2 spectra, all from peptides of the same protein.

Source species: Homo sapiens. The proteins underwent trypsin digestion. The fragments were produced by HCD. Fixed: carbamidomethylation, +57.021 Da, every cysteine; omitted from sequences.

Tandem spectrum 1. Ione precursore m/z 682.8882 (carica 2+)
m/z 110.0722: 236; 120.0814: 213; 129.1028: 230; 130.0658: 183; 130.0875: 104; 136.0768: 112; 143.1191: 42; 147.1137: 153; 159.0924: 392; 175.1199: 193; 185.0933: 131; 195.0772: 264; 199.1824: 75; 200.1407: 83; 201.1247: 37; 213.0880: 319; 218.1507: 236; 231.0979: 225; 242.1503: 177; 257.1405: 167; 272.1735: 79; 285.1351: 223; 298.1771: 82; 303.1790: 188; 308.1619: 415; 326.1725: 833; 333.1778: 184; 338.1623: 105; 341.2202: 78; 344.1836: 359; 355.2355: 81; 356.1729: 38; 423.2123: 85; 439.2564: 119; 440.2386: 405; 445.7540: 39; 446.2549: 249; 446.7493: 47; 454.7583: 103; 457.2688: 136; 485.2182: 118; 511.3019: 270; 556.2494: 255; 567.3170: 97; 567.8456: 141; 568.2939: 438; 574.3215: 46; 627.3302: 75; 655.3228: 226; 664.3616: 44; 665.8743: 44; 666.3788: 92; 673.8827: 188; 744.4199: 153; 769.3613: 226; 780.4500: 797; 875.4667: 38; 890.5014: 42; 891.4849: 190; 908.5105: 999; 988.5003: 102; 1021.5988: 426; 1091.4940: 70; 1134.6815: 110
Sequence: (ac)-STLLQVLQHQR 99%
Marked peaks:
- H immonium, 110.0722
- y1, 175.1199
- b2-H2O, 213.0880
- b2, 231.0979
- LQ internal, 242.1503
- y2, 303.1790
- b3-H2O, 326.1725
- LQV internal, 341.2202
- b3, 344.1836
- LLQ internal, 355.2355
- y3-NH3, 423.2123
- b4-H2O, 439.2564
- y3, 440.2386
- y7++, 454.7583
- b4, 457.2688
- y8++, 511.3019
- b5-H2O, 567.3170
- y9++, 567.8456
- y4, 568.2939
- y5-NH3, 664.3616
- b6-H2O, 666.3788
- precursor-H2O++, 673.8827
- y6, 780.4500
- y7-NH3, 891.4849
- y7, 908.5105
- y8, 1021.5988
- y9, 1134.6815

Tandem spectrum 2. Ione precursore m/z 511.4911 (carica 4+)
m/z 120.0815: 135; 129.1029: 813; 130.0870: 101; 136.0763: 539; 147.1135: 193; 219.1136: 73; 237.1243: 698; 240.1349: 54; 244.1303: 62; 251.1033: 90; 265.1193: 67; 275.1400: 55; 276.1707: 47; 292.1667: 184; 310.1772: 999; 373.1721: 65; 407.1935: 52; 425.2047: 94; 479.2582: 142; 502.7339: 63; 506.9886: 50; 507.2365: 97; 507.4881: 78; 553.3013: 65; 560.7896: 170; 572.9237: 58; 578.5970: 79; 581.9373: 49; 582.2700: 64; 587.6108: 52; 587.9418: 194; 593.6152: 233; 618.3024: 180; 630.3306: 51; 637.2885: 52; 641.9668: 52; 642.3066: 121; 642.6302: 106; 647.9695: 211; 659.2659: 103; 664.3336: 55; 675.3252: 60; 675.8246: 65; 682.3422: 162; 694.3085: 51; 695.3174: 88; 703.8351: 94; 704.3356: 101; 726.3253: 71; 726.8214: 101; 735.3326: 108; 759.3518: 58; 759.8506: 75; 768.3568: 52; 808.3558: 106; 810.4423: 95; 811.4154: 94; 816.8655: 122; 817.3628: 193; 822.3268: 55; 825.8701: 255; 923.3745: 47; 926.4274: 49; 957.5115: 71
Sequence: TYKDEGNDYFKEKDYK 99%
Marked peaks:
- F immonium, 120.0815
- y1-H2O, 129.1029
- y1-NH3, 130.0870
- Y immonium, 136.0763
- y1, 147.1135
- a2, 237.1243
- KD internal, 244.1303
- b2, 265.1193
- FK internal, 276.1707
- y2-H2O, 292.1667
- y2, 310.1772
- KDE internal, 373.1721
- y3-H2O, 407.1935
- y3, 425.2047
- y7++, 479.2582
- precursor-H2O++++, 506.9886
- precursor-NH3++++, 507.2365
- precursor-NH3++++ isotope, 507.4881
- y4, 553.3013
- y8++, 560.7896
- b14+++, 578.5970
- y14+++, 593.6152
- y9++, 618.3024
- b5, 637.2885
- y15+++, 647.9695
- y5-H2O, 664.3336
- y10++, 675.3252
- y10++ isotope, 675.8246
- y5, 682.3422
- b6, 694.3085
- y11-NH3++, 695.3174
- y11++, 703.8351
- y11++ isotope, 704.3356
- y12-H2O++, 759.3518
- y12-NH3++, 759.8506
- y12++, 768.3568
- b7, 808.3558
- y6, 810.4423
- y13-H2O++, 816.8655
- y13-NH3++, 817.3628
- y13++, 825.8701
- b8, 923.3745
- y7, 957.5115

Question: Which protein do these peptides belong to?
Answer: Tetratricopeptide repeat protein 4 (TTC4, O95801).

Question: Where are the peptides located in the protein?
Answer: TYKDEGNDYFKEKDYK (81-96), STLLQVLQHQR (344-354).

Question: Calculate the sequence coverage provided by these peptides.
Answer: Out of 387 residues, 27; that is 7%.